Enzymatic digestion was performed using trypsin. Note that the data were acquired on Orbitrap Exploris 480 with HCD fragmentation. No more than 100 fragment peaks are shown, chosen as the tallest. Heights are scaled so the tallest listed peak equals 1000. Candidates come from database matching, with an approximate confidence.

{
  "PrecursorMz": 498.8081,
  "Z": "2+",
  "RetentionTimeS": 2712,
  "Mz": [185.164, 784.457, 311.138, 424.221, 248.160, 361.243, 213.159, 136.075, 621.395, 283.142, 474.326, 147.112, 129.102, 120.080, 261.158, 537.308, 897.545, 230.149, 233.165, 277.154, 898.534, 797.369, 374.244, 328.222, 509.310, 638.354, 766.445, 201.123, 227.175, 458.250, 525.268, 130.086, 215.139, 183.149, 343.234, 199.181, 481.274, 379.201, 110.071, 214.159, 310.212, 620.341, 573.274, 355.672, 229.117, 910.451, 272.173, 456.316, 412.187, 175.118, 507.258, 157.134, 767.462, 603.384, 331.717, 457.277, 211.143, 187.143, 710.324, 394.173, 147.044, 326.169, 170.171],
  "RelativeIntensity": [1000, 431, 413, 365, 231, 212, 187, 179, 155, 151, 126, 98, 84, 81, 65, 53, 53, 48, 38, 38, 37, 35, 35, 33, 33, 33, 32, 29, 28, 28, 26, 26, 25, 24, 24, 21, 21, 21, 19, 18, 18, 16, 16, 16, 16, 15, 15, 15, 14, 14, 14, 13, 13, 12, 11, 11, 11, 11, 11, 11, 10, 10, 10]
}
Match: VIYFLLTK
Est. probability: 0.99
Modified residues: none
Molecular formula: C51H81N9O11
Bonds covered: 7 of 7
Residues whose order the peaks leave open: none
Assignments: a2 at 185.16; y6 at 784.46; internal YF at 311.14; internal IYF at 424.22; y2 at 248.16; y3 at 361.24; b2 at 213.16; imm Y at 136.08; y5 at 621.40; internal YF-CO at 283.14; y4 at 474.33; y1 at 147.11; y1-H2O at 129.10; imm F at 120.08; internal FL at 261.16; internal IYFL at 537.31; y7 at 897.55; y2-H2O at 230.15; internal FL-CO at 233.17; internal IY at 277.15; internal FLL at 374.24; internal LLT at 328.22; y6-H2O at 766.45; internal LL at 227.18; y1-NH3 at 130.09; internal LT at 215.14; y3-H2O at 343.23; internal LL-CO at 199.18; internal LLT-H2O at 310.21; y4-H2O at 456.32; y5-H2O at 603.38; internal LT-CO at 187.14
Another precursor seems to contribute: QLKQPIDIFLSHDWPR [z=4] - y1 at 175.12; y2 at 272.17; y3 at 458.25; y4 at 573.27; y6 at 797.37; y7 at 910.45